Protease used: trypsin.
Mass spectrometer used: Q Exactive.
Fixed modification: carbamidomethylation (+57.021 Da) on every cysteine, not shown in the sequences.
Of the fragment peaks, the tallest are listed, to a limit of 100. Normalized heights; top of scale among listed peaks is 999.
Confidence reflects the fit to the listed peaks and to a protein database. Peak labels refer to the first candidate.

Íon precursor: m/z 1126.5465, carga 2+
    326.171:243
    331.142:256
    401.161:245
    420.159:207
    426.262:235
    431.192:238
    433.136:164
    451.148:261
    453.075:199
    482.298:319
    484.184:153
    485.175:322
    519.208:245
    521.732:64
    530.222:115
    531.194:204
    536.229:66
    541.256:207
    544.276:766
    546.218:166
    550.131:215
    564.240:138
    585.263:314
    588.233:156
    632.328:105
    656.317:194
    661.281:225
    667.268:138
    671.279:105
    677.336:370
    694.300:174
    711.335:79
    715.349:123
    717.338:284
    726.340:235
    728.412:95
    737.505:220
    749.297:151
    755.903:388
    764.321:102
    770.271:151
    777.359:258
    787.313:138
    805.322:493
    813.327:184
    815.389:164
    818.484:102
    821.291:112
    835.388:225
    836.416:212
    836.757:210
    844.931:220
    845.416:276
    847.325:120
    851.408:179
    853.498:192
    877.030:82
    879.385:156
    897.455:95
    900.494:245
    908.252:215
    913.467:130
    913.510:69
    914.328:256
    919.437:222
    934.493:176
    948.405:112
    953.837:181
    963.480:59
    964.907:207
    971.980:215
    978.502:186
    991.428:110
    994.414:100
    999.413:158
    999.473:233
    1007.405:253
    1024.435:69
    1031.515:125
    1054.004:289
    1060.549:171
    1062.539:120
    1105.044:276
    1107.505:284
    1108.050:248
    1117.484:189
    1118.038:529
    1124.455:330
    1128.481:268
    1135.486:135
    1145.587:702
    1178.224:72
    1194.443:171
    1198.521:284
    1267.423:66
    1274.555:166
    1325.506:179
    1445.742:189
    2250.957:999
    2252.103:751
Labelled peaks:
b4-H2O	433.136
b4	451.148
b5-H2O	546.218
b5	564.240
b6	661.281
y7	818.484
y15-NH3 2+	836.416
y15 2+	844.931
b8	879.385
y18-H2O 2+	978.502
b9	994.414
y9-NH3	1031.515
b10	1107.505
prec-NH3 2+	1118.038
y10	1145.587
Best candidate: DYGDLPFADIPN[Deamidated]DSPFQIVK
Probability: 50%
Not ruled out: DYGDLPFADIPNDSPFQ[Deamidated]IVK 10%